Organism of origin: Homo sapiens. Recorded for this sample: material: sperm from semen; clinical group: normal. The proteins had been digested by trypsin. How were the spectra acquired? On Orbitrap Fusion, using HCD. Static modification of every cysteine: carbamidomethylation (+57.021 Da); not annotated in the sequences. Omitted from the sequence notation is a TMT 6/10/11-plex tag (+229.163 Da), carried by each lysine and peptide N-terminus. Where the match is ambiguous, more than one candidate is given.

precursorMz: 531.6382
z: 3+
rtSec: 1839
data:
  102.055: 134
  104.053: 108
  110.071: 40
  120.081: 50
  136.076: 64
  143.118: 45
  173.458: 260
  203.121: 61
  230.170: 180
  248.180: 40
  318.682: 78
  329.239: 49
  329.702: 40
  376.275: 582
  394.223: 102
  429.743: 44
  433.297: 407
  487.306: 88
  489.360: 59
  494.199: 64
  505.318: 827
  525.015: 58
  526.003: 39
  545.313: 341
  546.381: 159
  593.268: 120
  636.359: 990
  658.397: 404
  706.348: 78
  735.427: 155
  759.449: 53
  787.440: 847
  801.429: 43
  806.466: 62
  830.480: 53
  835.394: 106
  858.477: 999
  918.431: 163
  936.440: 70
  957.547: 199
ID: VSELEAVMEK
P(correct): 99%
Modifications: only the fixed ones
Molecular formula: C64[13C]8H123N13[15N]2O22S
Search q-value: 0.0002
From protein: Epidermal growth factor receptor kinase substrate 8-like protein 1 (EPS8L1, Q8TE68)
Precursor neutral mass: 1591.893 Da
Peak assignments:
- 102.055: Imm-E
- 104.053: Imm-M
- 230.170: whole tag
- 318.682: y3^2+
- 329.239: b1
- 376.275: y1
- 487.306: y2-H2O
- 505.318: y2
- 545.313: b3
- 636.359: y3
- 658.397: b4
- 735.427: y4
- 759.449: a5
- 787.440: b5
- 806.466: y5
- 830.480: a6
- 858.477: b6
- 957.547: b7